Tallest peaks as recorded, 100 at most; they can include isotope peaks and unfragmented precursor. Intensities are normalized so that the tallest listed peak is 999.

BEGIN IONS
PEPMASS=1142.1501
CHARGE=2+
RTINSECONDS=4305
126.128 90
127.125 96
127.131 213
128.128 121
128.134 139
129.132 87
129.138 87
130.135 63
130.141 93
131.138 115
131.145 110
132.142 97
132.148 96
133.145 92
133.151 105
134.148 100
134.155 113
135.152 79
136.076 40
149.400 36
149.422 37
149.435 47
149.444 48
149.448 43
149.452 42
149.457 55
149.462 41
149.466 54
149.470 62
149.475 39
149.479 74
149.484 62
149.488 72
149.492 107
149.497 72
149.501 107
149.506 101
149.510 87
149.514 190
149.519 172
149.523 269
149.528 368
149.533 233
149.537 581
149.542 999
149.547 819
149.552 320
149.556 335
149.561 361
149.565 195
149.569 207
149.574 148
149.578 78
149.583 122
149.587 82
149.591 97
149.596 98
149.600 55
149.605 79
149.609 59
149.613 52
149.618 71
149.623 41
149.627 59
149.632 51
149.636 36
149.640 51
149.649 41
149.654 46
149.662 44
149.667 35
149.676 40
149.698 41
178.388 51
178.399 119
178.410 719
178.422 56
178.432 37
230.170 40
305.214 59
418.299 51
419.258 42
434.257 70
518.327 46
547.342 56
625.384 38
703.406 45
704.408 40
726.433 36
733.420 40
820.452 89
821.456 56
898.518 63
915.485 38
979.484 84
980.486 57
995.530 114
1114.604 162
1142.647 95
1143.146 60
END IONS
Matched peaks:
* 625.384 = y3 +SSK(tmtpro)
* 726.433 = y4 +T
* 898.518 = y6 +TA
* 434.257 = b1 +(tmtpro)-E
* 547.342 = b2 +L
* 733.420 = b3 +W
* 820.452 = b4 +S
* 305.214 = whole tag
* 126.128 = reporter
* 127.125 = reporter
* 127.131 = reporter
* 128.128 = reporter
* 128.134 = reporter
* 129.132 = reporter
* 129.138 = reporter
* 130.135 = reporter
* 130.141 = reporter
* 131.138 = reporter
* 131.145 = reporter
* 132.142 = reporter
* 132.148 = reporter
* 133.145 = reporter
* 133.151 = reporter
* 134.148 = reporter
* 134.155 = reporter
* 135.152 = reporter
* 821.456 = b4 M+1
Best candidate: (tmtpro)-ELWSPIQQVTATSSK(tmtpro)
Estimated probability: 90%
Also possible: none in contention
Modifications: a TMTpro tag on the N-terminus and a TMTpro tag on K15
Formula: C90[13C]14H169N21[15N]4O31
Calculated mass: 2282.2767 Da
Precursor error: +3.9 ppm
Share of listed intensity explained: 20%
Backbone bonds with an ion: 7 of 14
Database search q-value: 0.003
Protein: MRN complex-interacting protein (MRNIP, Q6NTE8)
Taxon: Homo sapiens
Observed mass: 2282.286 Da

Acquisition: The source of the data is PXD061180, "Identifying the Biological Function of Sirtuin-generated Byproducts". The material is from Homo sapiens. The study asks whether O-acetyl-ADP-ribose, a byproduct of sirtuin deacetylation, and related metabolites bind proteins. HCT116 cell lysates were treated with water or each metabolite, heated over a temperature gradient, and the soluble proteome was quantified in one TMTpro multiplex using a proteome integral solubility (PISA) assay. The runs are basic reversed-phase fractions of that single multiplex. Sample details: strain: HCT116; material: cell lysate; extract: soluble fraction after 48-58 °C heat gradient; multiplexed treatments: water control, O-acetyl-ADP-ribose, ADP-ribose, nicotinamide, NAD, AMP (1 mM each). Digestion: trypsin. Instrument = Orbitrap Fusion Lumos; fragmentation = HCD.